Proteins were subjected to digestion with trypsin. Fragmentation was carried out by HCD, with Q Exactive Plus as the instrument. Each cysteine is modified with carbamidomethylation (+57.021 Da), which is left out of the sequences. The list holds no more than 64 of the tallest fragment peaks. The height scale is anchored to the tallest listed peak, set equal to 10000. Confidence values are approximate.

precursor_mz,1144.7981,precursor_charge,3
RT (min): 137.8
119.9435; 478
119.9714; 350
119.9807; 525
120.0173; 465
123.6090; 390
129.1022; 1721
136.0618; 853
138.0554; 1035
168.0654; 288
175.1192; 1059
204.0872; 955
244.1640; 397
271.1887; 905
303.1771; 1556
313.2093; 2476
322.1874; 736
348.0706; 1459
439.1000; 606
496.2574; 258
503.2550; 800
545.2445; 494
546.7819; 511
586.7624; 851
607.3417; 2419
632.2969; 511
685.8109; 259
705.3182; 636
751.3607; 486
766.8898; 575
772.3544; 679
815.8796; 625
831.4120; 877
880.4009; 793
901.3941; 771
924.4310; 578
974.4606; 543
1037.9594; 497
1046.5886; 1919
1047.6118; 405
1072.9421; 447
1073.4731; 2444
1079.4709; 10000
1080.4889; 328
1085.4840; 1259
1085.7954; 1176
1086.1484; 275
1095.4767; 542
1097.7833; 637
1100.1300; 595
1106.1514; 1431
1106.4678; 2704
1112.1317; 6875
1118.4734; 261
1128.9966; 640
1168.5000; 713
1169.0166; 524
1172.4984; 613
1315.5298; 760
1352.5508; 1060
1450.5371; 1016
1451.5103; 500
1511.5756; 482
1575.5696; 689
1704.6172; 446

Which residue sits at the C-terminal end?
Arginine, i.e. R.

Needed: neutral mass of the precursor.
Result 3431.372 Da; calc: (m/z − 1.00728) × 3.

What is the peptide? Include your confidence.
RRPGAS[+79.9663]PTGETPTIEEGEEDEDEAS[+79.9663]EAEGAR
Match confidence: confident

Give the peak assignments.
175.12 y1
303.18 y3
503.26 y5
632.30 y6
313.21 b2
705.32 b6
545.24 b10++
751.36 b14++
815.88 b15++
880.40 b16++
1037.96 b19++
1095.48 b20++
772.35 y8-H3PO4
901.39 y9-H3PO4
1072.94 y20-H3PO4++
1315.53 y25-H3PO4++
1511.58 y29-H3PO4++
607.34 b6-H3PO4
496.26 b10-H3PO4++
546.78 b11-H3PO4++
586.76 b11-H2O++
685.81 b13-H2O++
766.89 b15-H3PO4++
831.41 b16-H3PO4++
1168.50 b22-H3PO4++
1112.13 precursor-H3PO4+++

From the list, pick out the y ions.
y1, y3, y5 and y6.

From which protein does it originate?
Anion exchange protein 2 (SLC4A2, P04920), residues 108 to 138.

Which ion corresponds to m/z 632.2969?
m/z 632.2969 = y6; the last 6 residues (EAEGAR), charge 1+.